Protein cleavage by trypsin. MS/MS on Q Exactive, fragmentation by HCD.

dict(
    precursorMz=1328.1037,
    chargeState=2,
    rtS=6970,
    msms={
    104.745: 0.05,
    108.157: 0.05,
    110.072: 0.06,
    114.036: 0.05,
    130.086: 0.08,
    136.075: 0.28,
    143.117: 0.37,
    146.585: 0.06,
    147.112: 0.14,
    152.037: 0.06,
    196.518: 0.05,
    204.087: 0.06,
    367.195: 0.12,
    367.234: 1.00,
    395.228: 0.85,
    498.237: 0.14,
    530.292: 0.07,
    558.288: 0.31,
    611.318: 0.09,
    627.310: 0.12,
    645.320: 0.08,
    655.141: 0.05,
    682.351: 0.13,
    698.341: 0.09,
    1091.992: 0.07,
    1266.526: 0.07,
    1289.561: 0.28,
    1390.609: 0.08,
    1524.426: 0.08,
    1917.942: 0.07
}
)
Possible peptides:
1) [-17.0265]-QLGIYSASGQNYTPEDHEALMGYK (0.90)
Formula: C117H171N29O40S; Calculated monoisotopic mass: 2654.1959 Da; Precursor error: -1.1 ppm; Bonds covered: 10 of 23; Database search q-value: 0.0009; Residues whose order the peaks leave open: Q1-I4, A7-Y12, P14-E18, G22-Y23
Explained peaks: H immonium = 110.072, y1-NH3 = 130.086, Y immonium = 136.075, y1 = 147.112, y3 = 367.195, a4 = 367.234, b4 = 395.228, y4 = 498.237, a5 = 530.292, b5 = 558.288, y5 = 611.318, b6-H2O = 627.310, b6 = 645.320, y6 = 682.351, b7-H2O = 698.341, y11 = 1289.561, y12 = 1390.609